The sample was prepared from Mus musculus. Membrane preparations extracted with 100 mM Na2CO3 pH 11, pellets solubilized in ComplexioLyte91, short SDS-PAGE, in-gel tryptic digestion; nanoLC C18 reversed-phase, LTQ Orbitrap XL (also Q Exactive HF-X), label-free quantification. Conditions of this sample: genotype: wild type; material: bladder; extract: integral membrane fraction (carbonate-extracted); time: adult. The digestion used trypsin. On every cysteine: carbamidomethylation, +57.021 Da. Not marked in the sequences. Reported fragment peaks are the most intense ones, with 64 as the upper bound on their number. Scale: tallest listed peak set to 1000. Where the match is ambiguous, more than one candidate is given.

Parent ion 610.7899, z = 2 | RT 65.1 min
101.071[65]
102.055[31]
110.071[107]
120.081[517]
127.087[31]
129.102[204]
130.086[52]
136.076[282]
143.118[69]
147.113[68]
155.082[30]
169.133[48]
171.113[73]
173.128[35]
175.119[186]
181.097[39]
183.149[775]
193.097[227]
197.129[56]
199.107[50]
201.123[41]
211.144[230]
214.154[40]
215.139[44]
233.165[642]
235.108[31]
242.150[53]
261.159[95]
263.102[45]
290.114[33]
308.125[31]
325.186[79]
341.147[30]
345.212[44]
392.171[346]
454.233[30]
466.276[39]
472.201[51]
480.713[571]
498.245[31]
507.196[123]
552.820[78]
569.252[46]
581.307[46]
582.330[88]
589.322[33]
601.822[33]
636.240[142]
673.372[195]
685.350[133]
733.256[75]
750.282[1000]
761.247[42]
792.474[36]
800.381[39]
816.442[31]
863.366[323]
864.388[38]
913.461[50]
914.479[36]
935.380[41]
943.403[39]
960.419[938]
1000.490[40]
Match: FIPINEDGCR, probability 99%
Mods: only the fixed ones; Chemical formula: C52H81N15O17S; Explained intensity: 68%; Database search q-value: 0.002; Neutral mass: 1219.565 Da
Fragment matches: 750.282: y6+; 960.419: y8+; 183.149: internal IP-CO; 233.165: a2+; 480.713: y8++; 120.081: F immonium; 392.171: y3+; 863.366: y7+; 211.144: internal IP; 175.119: y1+; 636.240: y5+; 507.196: y4+; 261.159: b2+; 325.186: internal PIN; 733.256: y6-NH3+; 472.201: y8-NH3++; 569.252: internal PINED; 102.055: E immonium; 454.233: internal PINE